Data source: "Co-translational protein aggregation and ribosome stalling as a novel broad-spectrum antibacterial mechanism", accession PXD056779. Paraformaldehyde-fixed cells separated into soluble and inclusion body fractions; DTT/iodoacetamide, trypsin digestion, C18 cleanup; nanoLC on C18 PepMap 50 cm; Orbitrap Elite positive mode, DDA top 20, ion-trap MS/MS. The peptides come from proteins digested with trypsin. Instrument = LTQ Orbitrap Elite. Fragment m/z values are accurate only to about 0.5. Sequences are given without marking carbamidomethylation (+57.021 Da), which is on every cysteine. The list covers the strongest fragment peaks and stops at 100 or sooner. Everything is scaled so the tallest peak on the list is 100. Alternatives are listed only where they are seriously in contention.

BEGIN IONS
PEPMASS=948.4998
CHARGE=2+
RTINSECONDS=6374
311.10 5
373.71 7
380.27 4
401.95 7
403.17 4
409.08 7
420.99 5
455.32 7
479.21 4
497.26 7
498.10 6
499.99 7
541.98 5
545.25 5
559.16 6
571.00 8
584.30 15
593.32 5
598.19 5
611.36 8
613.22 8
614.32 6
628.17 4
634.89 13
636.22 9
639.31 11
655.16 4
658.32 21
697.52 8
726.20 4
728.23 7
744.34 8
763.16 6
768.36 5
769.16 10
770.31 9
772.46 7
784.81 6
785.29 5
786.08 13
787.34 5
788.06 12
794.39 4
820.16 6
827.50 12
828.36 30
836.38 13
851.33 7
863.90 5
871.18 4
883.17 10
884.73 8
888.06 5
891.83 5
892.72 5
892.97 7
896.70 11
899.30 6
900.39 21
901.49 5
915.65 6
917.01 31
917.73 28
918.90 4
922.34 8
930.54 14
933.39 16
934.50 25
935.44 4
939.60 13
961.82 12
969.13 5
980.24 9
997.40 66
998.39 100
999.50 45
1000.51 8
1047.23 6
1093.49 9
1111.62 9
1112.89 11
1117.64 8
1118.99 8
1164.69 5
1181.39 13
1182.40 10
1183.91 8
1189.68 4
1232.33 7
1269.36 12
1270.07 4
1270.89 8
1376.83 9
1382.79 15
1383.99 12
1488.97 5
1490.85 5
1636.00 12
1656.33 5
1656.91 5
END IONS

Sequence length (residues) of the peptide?
The peptide has 17 residues.

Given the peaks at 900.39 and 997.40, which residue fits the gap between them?
The gap amounts to 97.01; the matching residue is proline (P) at residue mass 97.05.

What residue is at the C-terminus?
Residue: lysine (K).

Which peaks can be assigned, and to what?
409.08 -> y3 +M[+15.9949]DK; 763.16 -> y6 +QLI; 900.39 -> y7 +H; 997.40 -> y8 +P; 1181.39 -> y10 +AI; 828.36 -> y15²⁺; 891.83 -> y16²⁺ +Q; 628.17 -> b6; 786.08 -> b8 +SA; 899.30 -> b9 +I; 980.24 -> y8-NH3; 311.10 -> b3-H2O; 769.16 -> b8-NH3; 634.89 -> y11²⁺ or y5; 939.60 -> prec-H2O²⁺; 901.49 -> y7 iso1; 1182.40 -> y10 iso1

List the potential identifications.
IQSGELSAIPHQLIM[+15.9949]DK, probability 0.99

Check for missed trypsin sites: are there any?
Missed sites: 0.

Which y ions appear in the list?
y3, y6, y7, y8, y10, y15 and y16.